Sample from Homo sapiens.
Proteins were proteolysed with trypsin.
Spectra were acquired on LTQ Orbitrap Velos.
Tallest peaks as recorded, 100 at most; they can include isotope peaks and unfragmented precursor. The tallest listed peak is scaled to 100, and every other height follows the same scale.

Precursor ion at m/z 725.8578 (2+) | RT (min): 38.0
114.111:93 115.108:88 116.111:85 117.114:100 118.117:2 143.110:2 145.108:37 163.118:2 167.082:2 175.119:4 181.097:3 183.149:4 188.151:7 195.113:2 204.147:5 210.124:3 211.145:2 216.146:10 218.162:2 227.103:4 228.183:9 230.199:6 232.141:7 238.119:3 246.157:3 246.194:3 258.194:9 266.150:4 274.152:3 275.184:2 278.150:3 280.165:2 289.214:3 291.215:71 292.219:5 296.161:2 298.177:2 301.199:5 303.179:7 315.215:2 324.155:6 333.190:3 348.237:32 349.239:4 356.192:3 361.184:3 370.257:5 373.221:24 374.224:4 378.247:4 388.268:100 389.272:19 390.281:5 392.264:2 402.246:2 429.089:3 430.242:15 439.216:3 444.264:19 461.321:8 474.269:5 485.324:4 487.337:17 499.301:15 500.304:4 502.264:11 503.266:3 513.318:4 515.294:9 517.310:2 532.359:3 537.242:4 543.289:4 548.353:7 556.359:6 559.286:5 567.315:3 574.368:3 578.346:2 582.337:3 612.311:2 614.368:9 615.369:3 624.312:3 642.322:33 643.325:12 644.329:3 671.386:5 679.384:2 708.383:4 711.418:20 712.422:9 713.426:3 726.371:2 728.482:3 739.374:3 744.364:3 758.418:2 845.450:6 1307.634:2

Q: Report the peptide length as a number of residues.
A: 10 residues long.

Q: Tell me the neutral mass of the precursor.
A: Using (m/z − 1.00728) × 2, the mass is 1449.701 Da.

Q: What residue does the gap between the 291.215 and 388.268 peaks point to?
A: The gap is 97.053, which matches proline (P), residue mass 97.053.

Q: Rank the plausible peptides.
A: {"(+144.10)-LDEGT(+79.97)PPEPK(+144.10)": "high, 99%"}

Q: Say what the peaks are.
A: 114.111 -> reporter ion, 115.108 -> reporter ion, 116.111 -> reporter ion, 117.114 -> reporter ion, 118.117 -> reporter ion isotope, 195.113 -> int(PP), 227.103 -> int(PE), 230.199 -> a1+, 258.194 -> b1+, 291.215 -> y1+, 292.219 -> y1+ isotope, 324.155 -> int(PPE), 370.257 -> y2-H2O+, 373.221 -> b2+, 374.224 -> b2+ isotope, 388.268 -> y2+, 389.272 -> y2+ isotope, 474.269 -> a3+, 499.301 -> y3-H2O+, 500.304 -> y3-H2O+ isotope, 502.264 -> b3+, 503.266 -> b3+ isotope, 517.310 -> y3+, 559.286 -> b4+, 614.368 -> y4+, 615.369 -> y4+ isotope, 642.322 -> b5-H3PO4+, 643.325 -> b5-H3PO4+ isotope, 644.329 -> b5-H3PO4+ 2nd isotope, 711.418 -> y5+, 712.422 -> y5+ isotope, 713.426 -> y5+ 2nd isotope, 739.374 -> b6-H3PO4+

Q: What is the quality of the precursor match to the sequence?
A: Theory gives m/z 725.8571; the error is then +1.0 ppm.

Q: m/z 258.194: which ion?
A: The m/z 258.194 peak is b1+, meaning the first residue (L), charge 1+.

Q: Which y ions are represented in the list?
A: y1, y2, y3, y4 and y5.

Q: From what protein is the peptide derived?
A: Talin-2 (TLN2, Q9Y4G6), residues 1839 to 1848.